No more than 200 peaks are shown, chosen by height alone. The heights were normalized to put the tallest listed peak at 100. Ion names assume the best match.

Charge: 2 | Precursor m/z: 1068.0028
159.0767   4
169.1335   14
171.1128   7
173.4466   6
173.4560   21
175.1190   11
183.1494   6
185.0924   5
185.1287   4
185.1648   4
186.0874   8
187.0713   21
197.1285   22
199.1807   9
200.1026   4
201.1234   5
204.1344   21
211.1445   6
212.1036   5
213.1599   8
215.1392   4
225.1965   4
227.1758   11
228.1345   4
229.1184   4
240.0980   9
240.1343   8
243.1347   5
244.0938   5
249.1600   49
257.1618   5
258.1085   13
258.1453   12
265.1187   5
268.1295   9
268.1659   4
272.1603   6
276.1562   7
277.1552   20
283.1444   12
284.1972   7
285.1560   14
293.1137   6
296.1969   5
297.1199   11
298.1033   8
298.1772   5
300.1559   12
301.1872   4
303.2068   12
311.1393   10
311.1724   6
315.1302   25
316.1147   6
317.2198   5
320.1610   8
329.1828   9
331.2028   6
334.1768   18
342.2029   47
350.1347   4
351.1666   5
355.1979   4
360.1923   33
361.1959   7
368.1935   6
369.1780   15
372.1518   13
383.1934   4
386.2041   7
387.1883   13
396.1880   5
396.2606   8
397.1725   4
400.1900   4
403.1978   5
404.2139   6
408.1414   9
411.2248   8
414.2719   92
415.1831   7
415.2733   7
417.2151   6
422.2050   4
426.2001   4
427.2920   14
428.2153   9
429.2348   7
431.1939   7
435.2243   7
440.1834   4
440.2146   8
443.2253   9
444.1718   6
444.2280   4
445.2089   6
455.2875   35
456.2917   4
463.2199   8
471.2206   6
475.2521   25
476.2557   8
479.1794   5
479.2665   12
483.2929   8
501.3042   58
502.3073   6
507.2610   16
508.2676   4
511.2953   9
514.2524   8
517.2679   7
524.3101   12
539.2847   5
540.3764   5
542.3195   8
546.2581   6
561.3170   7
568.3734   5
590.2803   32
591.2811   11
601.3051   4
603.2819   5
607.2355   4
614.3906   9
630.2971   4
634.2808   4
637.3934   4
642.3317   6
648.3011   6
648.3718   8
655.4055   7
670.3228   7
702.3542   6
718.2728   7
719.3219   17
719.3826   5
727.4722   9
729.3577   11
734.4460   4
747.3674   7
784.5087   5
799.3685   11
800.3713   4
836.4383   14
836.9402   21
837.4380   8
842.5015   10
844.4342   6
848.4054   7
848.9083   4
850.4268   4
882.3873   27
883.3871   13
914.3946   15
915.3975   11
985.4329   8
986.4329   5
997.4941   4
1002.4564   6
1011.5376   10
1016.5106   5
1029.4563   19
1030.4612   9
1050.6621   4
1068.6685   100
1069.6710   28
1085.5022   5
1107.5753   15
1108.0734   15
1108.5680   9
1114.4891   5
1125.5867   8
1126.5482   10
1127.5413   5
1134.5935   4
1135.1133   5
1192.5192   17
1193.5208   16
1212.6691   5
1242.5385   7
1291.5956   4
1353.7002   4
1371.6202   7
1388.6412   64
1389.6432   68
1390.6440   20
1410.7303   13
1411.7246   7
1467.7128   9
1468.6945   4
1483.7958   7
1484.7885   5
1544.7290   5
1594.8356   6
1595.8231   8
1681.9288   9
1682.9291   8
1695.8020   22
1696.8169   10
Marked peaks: 276.1562 [y2]; 404.2139 [y3]; 475.2521 [y4]; 590.2803 [y5]; 719.3219 [y6]; 882.3873 [y7]; 1029.4563 [y8]; 1192.5192 [y9]; 1291.5956 [y10]; 1388.6412 [y11]; 1544.7290 [y13]; 277.1552 [b2]; 334.1768 [b3]; 463.2199 [b4]; 648.3011 [b6]; 747.3674 [b7]; 258.1453 [y2-H2O]; 386.2041 [y3-H2O]; 387.1883 [y3-NH3]; 1371.6202 [y11-NH3]; 445.2089 [b4-H2O]; 729.3577 [b7-H2O]; 249.1600 [a2]; 435.2243 [a4]; 285.1560 [internal-QGV]; 296.1969 [internal-VPV]; 297.1199 [internal-GEQ-H2O]; 298.1033 [internal-EDA-H2O]; 300.1559 [internal-LGE]; 315.1302 [internal-GEQ]; 316.1147 [internal-EDA]; 360.1923 [internal-PVY]; 372.1518 [internal-GEQG]; 408.1414 [internal-YED]; 428.2153 [internal-LGEQ]; 440.1834 [internal-FYE]; 444.1718 [internal-EDAQ]; 479.1794 [internal-YEDA]; 507.2610 [internal-PVYF]; 670.3228 [internal-PVYFY]; 799.3685 [internal-PVYFYE]; 361.1959 [internal-PVY iso1]; 476.2557 [y4 iso1]; 508.2676 [internal-PVYF iso1]; 591.2811 [y5 iso1]; 800.3713 [internal-PVYFYE iso1]; 883.3871 [y7 iso1]; 1030.4612 [y8 iso1]; 1193.5208 [y9 iso1]; 1389.6432 [y11 iso1]; 1390.6440 [y11 iso2]
Leading candidate: YLGEQGVPVYFYEDAQEK (prob. 99%)
Elemental formula: C99H139N21O32; Bond coverage: 15 of 17; Taxon: Fusobacterium nucleatum; Observed mass: 2133.991 Da; Residues the ladder does not order: Y1-L2, E17-K18

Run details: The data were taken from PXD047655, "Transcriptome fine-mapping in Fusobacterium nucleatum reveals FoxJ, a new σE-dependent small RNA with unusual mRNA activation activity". The biological source of the sample is Fusobacterium nucleatum subsp. nucleatum ATCC 23726. Recorded for this sample: strain: ATCC 23726; material: cells; genome: NZ_CP028109.1. Protease used: trypsin. How were the spectra acquired? On Orbitrap Fusion, using HCD.